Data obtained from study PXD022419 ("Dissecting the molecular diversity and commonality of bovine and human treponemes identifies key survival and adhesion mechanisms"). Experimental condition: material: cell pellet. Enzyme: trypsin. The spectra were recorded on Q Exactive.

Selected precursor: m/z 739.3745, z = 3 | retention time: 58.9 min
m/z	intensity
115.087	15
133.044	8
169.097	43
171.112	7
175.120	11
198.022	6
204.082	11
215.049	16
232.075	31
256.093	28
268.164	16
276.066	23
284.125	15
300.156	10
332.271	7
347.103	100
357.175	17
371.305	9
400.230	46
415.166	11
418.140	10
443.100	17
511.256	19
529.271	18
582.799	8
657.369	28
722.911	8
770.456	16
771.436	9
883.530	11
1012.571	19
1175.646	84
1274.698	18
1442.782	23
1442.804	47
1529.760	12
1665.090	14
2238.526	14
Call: AC(cam)DALGADPAVYELLKEPQR 99%
Calculated monoisotopic mass: 2215.0943 Da; Explained intensity: 75%; Cleavages seen: 13 of 19; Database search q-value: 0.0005; Measured neutral mass: 2215.102 Da
Explained peaks: 175.120: y1, 400.230: y3, 529.271: y4, 657.369: y5, 770.456: y6, 883.530: y7, 1012.571: y8, 1175.646: y9, 1274.698: y10, 1442.804: y12, 232.075: b2, 347.103: b3, 418.140: b4, 511.256: y4-H2O, 204.082: a2, 169.097: PA internal, 171.112: LG internal, 268.164: PAV internal, 276.066: C(cam)D internal, 284.125: ADP internal, 300.156: DAL internal, 357.175: DALG internal, 133.044: Imm-C(cam)